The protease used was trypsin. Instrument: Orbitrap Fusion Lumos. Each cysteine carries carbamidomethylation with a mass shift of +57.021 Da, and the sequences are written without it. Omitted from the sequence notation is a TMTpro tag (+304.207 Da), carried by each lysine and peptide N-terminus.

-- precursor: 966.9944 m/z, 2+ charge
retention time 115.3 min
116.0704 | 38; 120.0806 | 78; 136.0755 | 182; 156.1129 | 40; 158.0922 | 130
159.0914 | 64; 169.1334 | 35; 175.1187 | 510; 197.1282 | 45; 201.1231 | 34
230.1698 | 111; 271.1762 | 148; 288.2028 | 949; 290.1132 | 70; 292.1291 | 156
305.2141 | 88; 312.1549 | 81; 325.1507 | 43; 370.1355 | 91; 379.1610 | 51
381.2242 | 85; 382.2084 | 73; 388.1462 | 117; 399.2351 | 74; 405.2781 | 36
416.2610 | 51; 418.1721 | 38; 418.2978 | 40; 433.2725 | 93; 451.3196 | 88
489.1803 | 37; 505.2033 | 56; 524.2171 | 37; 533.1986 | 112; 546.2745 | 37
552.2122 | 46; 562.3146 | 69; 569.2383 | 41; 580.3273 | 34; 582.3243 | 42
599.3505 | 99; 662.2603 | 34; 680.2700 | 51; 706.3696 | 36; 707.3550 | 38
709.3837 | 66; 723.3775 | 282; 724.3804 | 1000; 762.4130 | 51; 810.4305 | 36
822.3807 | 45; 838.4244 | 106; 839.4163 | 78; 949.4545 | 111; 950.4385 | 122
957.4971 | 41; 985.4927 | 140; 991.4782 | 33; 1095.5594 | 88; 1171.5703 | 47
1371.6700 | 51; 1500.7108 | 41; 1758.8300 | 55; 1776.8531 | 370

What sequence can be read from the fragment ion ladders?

With a charge of 2+, the precursor at m/z 966.9944 amounts to 1931.974 Da as a neutral molecule.

Reading from the C-terminal end, the y series starts at water plus a proton (19.018):
y1 175.1187: +156.1009 = R
y2 288.2028: +113.0841 = L/I
y? 599.3505: +311.1477 = an open gap
y? 762.4130: +163.0625 = Y
y? 1095.5594: +333.1464 = tentatively F + W, order unknown
y? 1371.6700: +276.1106 = tentatively E + F, order unknown
y? 1500.7108: +129.0408 = E
The gap from the last y ion to the whole peptide (MH+) is 432.27, which corresponds to Q with the terminal +304.21

b series read N-terminus first; origin at a proton (1.007):
b1 433.2725: +432.2652 = Q with the terminal +304.21
b2 562.3146: +129.0421 = E
b3 709.3837: +147.0691 = F
b4 838.4244: +129.0407 = E
b5 985.4927: +147.0683 = F
b6 1171.5703: +186.0776 = W

From these steps alone: QEFEFWY[311.1477]LR. L stands for leucine or isoleucine, which have the same mass.

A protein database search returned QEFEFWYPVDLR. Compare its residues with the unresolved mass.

PVD accounts for the 311.1477 gap (calc. 311.148).
Calculated mass 1931.974 Da; observed 1931.974 Da.

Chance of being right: 99%
Identified fragments: 120.0806 imm F, 136.0755 imm Y, 158.0922 y1-NH3, 159.0914 imm W, 169.1334 int PV-CO, 175.1187 y1, 197.1282 int PV, 271.1762 y2-NH3, 288.2028 y2, 305.2141 cleaved tag, 312.1549 int PVD, 405.2781 a1, 433.2725 b1, 562.3146 b2, 582.3243 y5-NH3, 599.3505 y5, 709.3837 b3, 762.4130 y6, 810.4305 a4, 838.4244 b4, 957.4971 a5, 985.4927 b5, 1095.5594 y8, 1171.5703 b6, 1371.6700 y10, 1500.7108 y11